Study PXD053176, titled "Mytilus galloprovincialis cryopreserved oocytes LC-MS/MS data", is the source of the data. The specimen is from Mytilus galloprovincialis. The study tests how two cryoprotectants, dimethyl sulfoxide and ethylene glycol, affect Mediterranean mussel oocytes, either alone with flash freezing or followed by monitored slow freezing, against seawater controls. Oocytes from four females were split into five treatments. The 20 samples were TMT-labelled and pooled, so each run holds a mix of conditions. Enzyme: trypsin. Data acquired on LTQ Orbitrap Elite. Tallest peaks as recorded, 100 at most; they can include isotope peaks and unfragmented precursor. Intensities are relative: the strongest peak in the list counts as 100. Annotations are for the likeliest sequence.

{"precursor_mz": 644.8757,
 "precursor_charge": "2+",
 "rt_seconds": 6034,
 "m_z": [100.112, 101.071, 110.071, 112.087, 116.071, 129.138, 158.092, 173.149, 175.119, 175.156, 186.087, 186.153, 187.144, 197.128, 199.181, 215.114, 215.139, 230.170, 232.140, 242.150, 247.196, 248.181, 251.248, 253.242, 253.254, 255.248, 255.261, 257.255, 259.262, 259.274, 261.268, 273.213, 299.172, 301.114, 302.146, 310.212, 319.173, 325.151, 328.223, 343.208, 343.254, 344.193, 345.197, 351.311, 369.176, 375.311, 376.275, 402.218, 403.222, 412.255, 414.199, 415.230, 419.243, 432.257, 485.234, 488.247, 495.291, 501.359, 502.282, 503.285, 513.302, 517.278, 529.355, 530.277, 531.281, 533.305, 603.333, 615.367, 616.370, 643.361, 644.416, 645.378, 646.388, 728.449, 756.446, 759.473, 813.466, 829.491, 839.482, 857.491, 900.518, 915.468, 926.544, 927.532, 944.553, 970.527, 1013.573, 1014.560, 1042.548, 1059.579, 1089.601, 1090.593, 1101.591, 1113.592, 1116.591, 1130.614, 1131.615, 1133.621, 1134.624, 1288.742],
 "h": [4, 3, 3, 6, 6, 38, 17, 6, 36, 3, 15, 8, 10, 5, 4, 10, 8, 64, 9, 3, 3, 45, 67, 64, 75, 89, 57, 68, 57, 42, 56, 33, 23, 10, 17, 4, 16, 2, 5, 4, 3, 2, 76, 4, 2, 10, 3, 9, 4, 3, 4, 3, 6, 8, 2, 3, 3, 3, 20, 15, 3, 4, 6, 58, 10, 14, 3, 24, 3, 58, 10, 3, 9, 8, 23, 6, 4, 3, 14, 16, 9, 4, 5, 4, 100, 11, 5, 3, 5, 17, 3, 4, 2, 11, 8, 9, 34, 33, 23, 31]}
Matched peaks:
imm(Q)	101.071
imm(R-NH3)	112.087
reporter ion	129.138
y1-NH3	158.092
y1	175.119
y2-NH3	215.114
whole tag	230.170
y2	232.140
internal GQL	299.172
y3-NH3	302.146
internal LIT-H2O	310.212
y3	319.173
internal LIT	328.223
b1	345.197
b2	402.218
b2 13C	403.222
internal GQLI	412.255
y4-NH3	415.230
y4	432.257
a3	502.282
b3	530.277
b3 13C	531.281
y5	533.305
a5	728.449
b5	756.446
y7	759.473
b6-H2O	839.482
b6	857.491
y9-H2O	926.544
y9-NH3	927.532
y9	944.553
precursor	1288.742
Call: (tmt)-N(deam)GQLITISGR
How sure: firm, 99%
Molecular formula: C52[13C]4H98N15[15N]O18
Precursor mass error: +1.5 ppm
Matched intensity: 37%
Backbone bonds with an ion: 8 of 9
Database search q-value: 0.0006
Protein: Obscurin-RhoGEF (MGAL_10B050380, A0A8B6D3Z8)
Residues: 1137-1146
Species: Mytilus galloprovincialis
Order taken from the database: none